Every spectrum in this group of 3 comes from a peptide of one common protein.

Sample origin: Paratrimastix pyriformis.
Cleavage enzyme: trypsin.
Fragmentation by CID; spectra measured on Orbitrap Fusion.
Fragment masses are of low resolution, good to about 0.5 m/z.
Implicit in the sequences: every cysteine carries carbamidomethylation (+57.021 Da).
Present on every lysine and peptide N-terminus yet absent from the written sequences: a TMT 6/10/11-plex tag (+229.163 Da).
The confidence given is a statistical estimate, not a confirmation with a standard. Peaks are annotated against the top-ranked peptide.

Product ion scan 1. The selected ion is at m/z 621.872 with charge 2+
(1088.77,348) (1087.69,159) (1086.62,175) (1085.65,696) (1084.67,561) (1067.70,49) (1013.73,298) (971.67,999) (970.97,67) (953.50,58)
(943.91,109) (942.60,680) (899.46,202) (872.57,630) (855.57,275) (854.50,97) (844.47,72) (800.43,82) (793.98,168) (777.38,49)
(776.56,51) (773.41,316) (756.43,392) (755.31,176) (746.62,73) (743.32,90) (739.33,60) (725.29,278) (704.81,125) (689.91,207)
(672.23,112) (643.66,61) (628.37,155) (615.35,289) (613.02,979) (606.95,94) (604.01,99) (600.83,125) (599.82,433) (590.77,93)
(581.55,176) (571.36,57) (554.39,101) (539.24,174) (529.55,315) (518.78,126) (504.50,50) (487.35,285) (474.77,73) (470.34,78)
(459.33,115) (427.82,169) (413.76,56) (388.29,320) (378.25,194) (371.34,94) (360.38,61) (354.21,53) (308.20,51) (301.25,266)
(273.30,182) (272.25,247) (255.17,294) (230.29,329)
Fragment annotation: 272.25 -> y2 +PR; 371.34 -> y3 +V; 470.34 -> y4 +V; 571.36 -> y5 +T; 628.37 -> y6 +G; 756.43 -> y7 +Q; 855.57 -> y8 +V; 942.60 -> y9 +S; 301.25 -> b1 +A; 388.29 -> b2 +S; 487.35 -> b3 +V; 615.35 -> b4 +Q; 773.41 -> b6 +GT; 872.57 -> b7 +V; 971.67 -> b8 +V; 255.17 -> y2-17; 354.21 -> y3-17; 554.39 -> y5-17; 854.50 -> b7-18; 953.50 -> b8-18; 360.38 -> a2; 459.33 -> a3; 844.47 -> a7; 613.02 -> p-18^2
Likeliest peptide: ASVQGTVVPR
P(correct): 99%
Next best: none

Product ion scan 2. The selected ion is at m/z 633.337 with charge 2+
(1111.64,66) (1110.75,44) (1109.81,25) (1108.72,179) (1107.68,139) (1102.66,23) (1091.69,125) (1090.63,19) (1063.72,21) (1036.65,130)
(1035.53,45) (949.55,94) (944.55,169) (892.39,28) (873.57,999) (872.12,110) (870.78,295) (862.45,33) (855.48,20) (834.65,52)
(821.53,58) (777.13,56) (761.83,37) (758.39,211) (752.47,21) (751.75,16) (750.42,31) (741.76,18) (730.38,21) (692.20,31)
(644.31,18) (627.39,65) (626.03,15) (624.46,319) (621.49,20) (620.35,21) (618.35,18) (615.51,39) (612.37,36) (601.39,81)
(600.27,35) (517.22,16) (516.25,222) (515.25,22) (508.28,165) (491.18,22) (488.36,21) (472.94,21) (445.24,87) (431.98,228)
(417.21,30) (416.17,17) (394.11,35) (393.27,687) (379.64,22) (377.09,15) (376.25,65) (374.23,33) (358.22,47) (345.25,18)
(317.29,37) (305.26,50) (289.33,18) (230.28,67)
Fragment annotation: 393.27 -> y3 +AFR; 508.28 -> y4 +D; 750.42 -> y6 +LE; 821.53 -> y7 +A; 892.39 -> y8 +A; 949.55 -> y9 +G; 317.29 -> b1 +S; 374.23 -> b2 +G; 445.24 -> b3 +A; 516.25 -> b4 +A; 758.39 -> b6 +LE; 873.57 -> b7 +D; 944.55 -> b8 +A; 1091.69 -> b9 +F; 305.26 -> y2-17; 491.18 -> y4-17; 620.35 -> y5-17; 855.48 -> b7-18; 417.21 -> a3; 488.36 -> a4; 601.39 -> a5; 624.46 -> p-18^2; 394.11 -> y3 13C; 517.22 -> b4 13C
Likeliest peptide: SGAALEDAFR
P(correct): 99%
Next best: none

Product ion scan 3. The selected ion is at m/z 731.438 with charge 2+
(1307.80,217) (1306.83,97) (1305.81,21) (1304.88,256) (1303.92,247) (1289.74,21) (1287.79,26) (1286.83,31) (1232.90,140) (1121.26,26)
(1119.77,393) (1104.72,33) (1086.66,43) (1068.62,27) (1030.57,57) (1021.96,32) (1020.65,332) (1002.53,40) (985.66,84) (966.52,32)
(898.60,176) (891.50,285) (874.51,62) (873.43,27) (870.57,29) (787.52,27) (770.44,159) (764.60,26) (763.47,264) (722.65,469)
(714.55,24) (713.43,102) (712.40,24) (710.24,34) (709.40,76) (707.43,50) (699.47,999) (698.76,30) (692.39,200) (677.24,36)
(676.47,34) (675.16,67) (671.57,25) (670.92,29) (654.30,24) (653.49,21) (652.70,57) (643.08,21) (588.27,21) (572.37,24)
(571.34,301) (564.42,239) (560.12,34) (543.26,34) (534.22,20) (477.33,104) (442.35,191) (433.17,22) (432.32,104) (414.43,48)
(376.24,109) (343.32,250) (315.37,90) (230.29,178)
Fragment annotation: 376.24 -> y1 +K; 477.33 -> y2 +T; 564.42 -> y3 +S; 692.39 -> y4 +Q; 763.47 -> y5 +A; 891.50 -> y6 +Q; 1020.65 -> y7 +E; 1119.77 -> y8 +V; 343.32 -> b1 +L; 442.35 -> b2 +V; 571.34 -> b3 +E; 699.47 -> b4 +Q; 770.44 -> b5 +A; 898.60 -> b6 +Q; 985.66 -> b7 +S; 1086.66 -> b8 +T; 873.43 -> y6-18; 874.51 -> y6-17; 1002.53 -> y7-18; 1068.62 -> b8-18; 315.37 -> a1; 414.43 -> a2; 543.26 -> a3; 870.57 -> a6; 722.65 -> p-18^2; 572.37 -> b3 13C; 764.60 -> y5 13C
Likeliest peptide: LVEQAQSTK
P(correct): 99%
Next best: none

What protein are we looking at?
Ion-transporting P-type ATPase (PAPYR_2775, A0ABQ8UP26).

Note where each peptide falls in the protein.
ASVQGTVVPR (489-498), LVEQAQSTK (946-954), SGAALEDAFR (1048-1057).

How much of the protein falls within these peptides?
Residues covered: 29; residues in the protein: 1404; coverage: 2%.